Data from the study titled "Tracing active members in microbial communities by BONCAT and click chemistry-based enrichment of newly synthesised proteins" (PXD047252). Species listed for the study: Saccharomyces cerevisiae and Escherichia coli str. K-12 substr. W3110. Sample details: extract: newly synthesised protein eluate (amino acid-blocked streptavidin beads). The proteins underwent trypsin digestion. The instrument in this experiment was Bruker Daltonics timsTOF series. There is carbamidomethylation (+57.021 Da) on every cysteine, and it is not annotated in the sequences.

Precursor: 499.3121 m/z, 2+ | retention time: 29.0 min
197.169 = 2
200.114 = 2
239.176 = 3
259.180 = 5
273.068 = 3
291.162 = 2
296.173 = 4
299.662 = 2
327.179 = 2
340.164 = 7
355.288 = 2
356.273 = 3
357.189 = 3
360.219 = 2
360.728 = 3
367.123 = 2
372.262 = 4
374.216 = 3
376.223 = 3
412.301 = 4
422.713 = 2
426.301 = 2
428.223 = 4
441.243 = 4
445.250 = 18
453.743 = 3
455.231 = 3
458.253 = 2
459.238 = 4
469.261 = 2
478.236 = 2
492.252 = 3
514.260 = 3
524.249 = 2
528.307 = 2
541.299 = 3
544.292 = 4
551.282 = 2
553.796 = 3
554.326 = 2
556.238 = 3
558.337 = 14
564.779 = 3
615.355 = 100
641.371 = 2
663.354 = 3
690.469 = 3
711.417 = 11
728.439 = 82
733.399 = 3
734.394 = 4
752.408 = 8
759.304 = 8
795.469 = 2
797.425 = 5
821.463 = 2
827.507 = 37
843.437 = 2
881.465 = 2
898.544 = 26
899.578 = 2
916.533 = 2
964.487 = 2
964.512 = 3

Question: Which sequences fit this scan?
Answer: {"VAVLGLAQAR": "99%"}

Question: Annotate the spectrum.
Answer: 357.19 y3-NH3, 374.22 y3, 428.22 y4-NH3, 445.25 y4, 558.34 y5, 615.36 y6, 711.42 y7-NH3, 728.44 y7, 827.51 y8, 898.54 y9